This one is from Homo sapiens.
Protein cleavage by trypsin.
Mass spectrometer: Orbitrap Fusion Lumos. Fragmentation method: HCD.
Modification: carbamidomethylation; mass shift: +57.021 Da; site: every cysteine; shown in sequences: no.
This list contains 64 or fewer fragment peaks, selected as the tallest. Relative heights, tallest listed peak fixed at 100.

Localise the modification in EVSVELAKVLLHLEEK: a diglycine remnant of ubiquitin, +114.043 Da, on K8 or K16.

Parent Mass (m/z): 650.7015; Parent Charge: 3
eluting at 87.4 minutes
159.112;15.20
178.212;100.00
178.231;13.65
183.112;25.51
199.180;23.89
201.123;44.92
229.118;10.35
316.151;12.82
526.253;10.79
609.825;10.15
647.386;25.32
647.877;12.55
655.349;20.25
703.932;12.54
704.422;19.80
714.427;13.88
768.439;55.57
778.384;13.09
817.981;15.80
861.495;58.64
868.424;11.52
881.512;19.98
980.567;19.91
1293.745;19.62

The assignment to K8 agrees with y5+ at 655.349, y7+ at 881.512 and y8+ at 980.567, while the assignment to K16 does not. K8 bears the modification, and the peptide is EVSVELAK[GG]VLLHLEEK.

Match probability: 0.99
Peak annotations: 861.495 [y14++]; 768.439 [y6+]; 201.123 [a2+]; 647.386 [y10++]; 655.349 [y5+]; 881.512 [y7+]; 980.567 [y8+]; 1293.745 [y10+]; 817.981 [y13++]; 316.151 [b3+]; 703.932 [y11++]; 526.253 [b5-H2O+]; 229.118 [b2+]